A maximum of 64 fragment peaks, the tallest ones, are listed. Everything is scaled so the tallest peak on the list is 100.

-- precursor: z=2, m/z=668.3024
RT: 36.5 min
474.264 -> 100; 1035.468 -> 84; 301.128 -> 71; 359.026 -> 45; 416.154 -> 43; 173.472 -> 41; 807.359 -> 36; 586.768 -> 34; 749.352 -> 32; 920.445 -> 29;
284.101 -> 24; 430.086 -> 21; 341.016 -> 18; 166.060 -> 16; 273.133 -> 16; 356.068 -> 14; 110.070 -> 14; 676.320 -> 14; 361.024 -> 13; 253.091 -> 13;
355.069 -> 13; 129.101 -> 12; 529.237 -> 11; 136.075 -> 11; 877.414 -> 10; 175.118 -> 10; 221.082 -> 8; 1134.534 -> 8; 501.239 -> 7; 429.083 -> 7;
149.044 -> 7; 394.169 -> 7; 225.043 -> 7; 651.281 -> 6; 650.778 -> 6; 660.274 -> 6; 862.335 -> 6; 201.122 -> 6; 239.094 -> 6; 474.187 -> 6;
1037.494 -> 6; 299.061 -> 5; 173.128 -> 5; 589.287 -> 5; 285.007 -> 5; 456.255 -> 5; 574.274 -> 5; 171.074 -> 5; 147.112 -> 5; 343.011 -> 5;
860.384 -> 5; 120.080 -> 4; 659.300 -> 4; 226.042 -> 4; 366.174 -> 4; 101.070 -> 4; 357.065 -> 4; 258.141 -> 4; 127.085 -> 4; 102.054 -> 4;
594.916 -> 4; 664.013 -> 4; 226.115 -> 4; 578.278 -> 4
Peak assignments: 175.118 = y1 +R, 474.264 = y4 +PTT, 589.287 = y5 +D, 676.320 = y6 +S, 807.359 = y7 +M, 920.445 = y8 +I, 1035.468 = y9 +D, 586.768 = y10^2+ +H, 301.128 = b2 +YH, 416.154 = b3 +D, 529.237 = b4 +I, 660.274 = b5 +M, 862.335 = b7 +SD, 456.255 = y4-H2O, 273.133 = a2, 501.239 = a4, 659.300 = parent-H2O^2+, 253.091 = int. HD, 366.174 = int. HDI, 110.070 = immonium H, 136.075 = immonium Y
Candidate peptides:
1) YHDIMSDPTTR	almost certain, 99%
Elemental formula: C56H86N16O20S; Precursor mass error: -1.7 ppm; Intensity explained: 56%; Source protein: Alcohol dehydrogenase 1-like protein (ROHU_028014, A0A498M4S7); Taxon: Labeo rohita; Measured neutral mass: 1334.590 Da; Order taken from the database: P8-T10

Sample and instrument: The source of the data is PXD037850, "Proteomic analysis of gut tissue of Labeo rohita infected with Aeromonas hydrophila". The sample is from Labeo rohita. Sample conditions: material: intestine tissue; treatment: vehicle (PBS injection); time: 48 hours post infection. Proteins were subjected to digestion with trypsin. Precursors were fragmented using HCD; instrument: Orbitrap Fusion.